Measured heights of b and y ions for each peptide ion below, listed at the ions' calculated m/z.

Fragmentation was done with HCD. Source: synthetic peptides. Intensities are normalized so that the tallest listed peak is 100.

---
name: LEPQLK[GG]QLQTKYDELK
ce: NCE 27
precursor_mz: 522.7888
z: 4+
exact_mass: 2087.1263
mz_array: [147.113, 243.134, 260.197, 389.239, 503.275, 504.266, 512.769, 569.311, 581.329, 583.656, 616.007, 633.340, 659.021, 667.330, 754.409, 795.425, 810.951, 850.454, 874.981, 896.472]
intensity_array: [3, 17, 5, 1, 2, 2, 1, 3, 2, 1, 100, 4, 1, 1, 4, 1, 6, 2, 2, 3]
label: ["y1", "b2", "y2", "y3", "y11(3+)", "y4", "y8(2+)", "y9(2+)", "b5", "y13(3+)", "y14(3+)", "y10(2+)", "y15(3+)", "y5", "y11(2+)", "y6", "y12(2+)", "b13(2+)", "y13(2+)", "y7"]

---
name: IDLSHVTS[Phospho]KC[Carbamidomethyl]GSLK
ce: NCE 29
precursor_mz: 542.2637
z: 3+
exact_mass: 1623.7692
mz_array: [147.113, 229.118, 260.197, 282.644, 342.202, 346.692, 404.250, 530.249, 564.281, 566.293, 598.778, 642.294, 665.362, 692.376, 698.836, 756.350, 766.409, 960.422, 1059.490]
intensity_array: [13, 39, 3, 1, 2, 2, 5, 2, 7, 4, 12, 21, 5, 3, 100, 81, 3, 2, 2]
label: ["y1", "b2", "y2", "y5(2+)", "b3", "y6(2+)", "y4", "y9(2+)", "y5", "b5", "y10(2+)", "y11(2+)", "b6", "y6", "y12(2+)", "y13(2+)", "b7", "y8", "y9"]

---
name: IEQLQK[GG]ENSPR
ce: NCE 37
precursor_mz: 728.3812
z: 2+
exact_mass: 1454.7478
mz_array: [175.119, 243.134, 272.172, 359.204, 371.193, 473.247, 484.277, 486.746, 543.289, 602.289, 844.427, 972.486, 1085.570, 1213.628, 1342.671]
intensity_array: [12, 41, 41, 26, 58, 42, 8, 3, 3, 61, 91, 100, 80, 38, 9]
label: ["y1", "b2", "y2", "y3", "b3", "y4", "b4", "y7(2+)", "y8(2+)", "y5", "y6", "y7", "y8", "y9", "y10"]

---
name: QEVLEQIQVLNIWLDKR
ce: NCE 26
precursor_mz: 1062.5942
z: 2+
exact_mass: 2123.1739
mz_array: [303.214, 357.177, 717.404, 934.044, 944.531, 1057.615, 1156.684, 1284.742]
intensity_array: [100, 33, 67, 33, 67, 67, 33, 100]
label: ["y2", "b3", "y5", "y15(2+)", "y7", "y8", "y9", "y10"]

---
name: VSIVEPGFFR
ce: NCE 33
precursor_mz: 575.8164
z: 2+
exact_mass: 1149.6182
mz_array: [175.119, 187.108, 300.192, 312.169, 322.187, 399.260, 526.277, 623.330, 752.373, 851.441, 964.525, 1051.557]
intensity_array: [4, 13, 13, 6, 3, 3, 4, 100, 43, 54, 15, 14]
label: ["y1", "b2", "b3", "y5(2+)", "y2", "b4", "y4", "y5", "y6", "y7", "y8", "y9"]

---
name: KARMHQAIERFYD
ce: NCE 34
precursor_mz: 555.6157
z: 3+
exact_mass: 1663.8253
mz_array: [134.045, 200.139, 297.108, 312.674, 356.240, 376.703, 412.221, 421.706, 468.763, 487.281, 533.285, 589.783, 600.278, 611.335, 624.340, 684.870, 729.320, 733.354, 752.398, 766.401, 768.872, 823.436, 842.404, 913.441, 1041.500, 1178.559]
intensity_array: [15, 2, 11, 83, 7, 60, 54, 2, 8, 5, 3, 5, 21, 7, 62, 8, 62, 12, 17, 4, 72, 4, 85, 100, 17, 2]
label: ["y1", "b2", "y2", "b5(2+)", "b3", "b6(2+)", "b7(2+)", "y6(2+)", "b8(2+)", "b4", "b9(2+)", "y9(2+)", "y4", "b10(2+)", "b5", "b11(2+)", "y5", "y11(2+)", "b6", "b12(2+)", "y12(2+)", "b7", "y6", "y7", "y8", "y9"]

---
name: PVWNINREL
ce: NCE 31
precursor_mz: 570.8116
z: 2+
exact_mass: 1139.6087
mz_array: [197.128, 383.208, 417.246, 497.251, 531.289, 644.373, 758.416, 944.495, 1043.563]
intensity_array: [20, 3, 3, 2, 13, 11, 27, 100, 17]
label: ["b2", "b3", "y3", "b4", "y4", "y5", "y6", "y7", "y8"]

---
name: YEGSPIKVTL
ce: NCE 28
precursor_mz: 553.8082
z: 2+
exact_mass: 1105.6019
mz_array: [132.102, 233.150, 293.113, 332.218, 335.729, 350.135, 437.167, 437.737, 460.313, 488.261, 534.219, 573.397, 647.304, 670.450, 757.482, 775.398, 814.503, 874.467, 943.546, 975.515]
intensity_array: [17, 30, 100, 2, 8, 21, 18, 4, 23, 6, 1, 3, 5, 68, 7, 7, 71, 21, 15, 12]
label: ["y1", "y2", "b2", "y3", "y6(2+)", "b3", "b4", "b8(2+)", "y4", "b9(2+)", "b5", "y5", "b6", "y6", "y7", "b7", "y8", "b8", "y9", "b9"]

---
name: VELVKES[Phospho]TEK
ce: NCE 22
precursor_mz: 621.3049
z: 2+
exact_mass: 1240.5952
mz_array: [147.113, 229.118, 342.202, 377.203, 441.271, 507.249, 544.201, 571.771, 673.244, 698.408, 801.339, 900.407, 1013.491, 1095.497]
intensity_array: [14, 69, 60, 11, 25, 100, 6, 82, 13, 9, 51, 40, 53, 10]
label: ["y1", "b2", "b3", "y3", "b4", "y8(2+)", "y4", "y9(2+)", "y5", "b6", "y6", "y7", "y8", "b9"]

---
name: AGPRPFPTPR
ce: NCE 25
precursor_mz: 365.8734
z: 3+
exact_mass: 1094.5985
mz_array: [129.066, 175.119, 191.614, 235.640, 240.140, 272.172, 313.674, 362.200, 373.219, 382.220, 435.751, 470.272, 479.272, 484.277, 512.788, 617.341, 626.341, 714.393]
intensity_array: [20, 8, 3, 14, 15, 33, 8, 5, 17, 10, 3, 62, 3, 100, 73, 2, 33, 8]
label: ["b2", "y1", "b4(2+)", "y4(2+)", "b5(2+)", "y2", "b6(2+)", "b7(2+)", "y3", "b4", "y7(2+)", "y4", "b5", "y8(2+)", "y9(2+)", "y5", "b6", "y6"]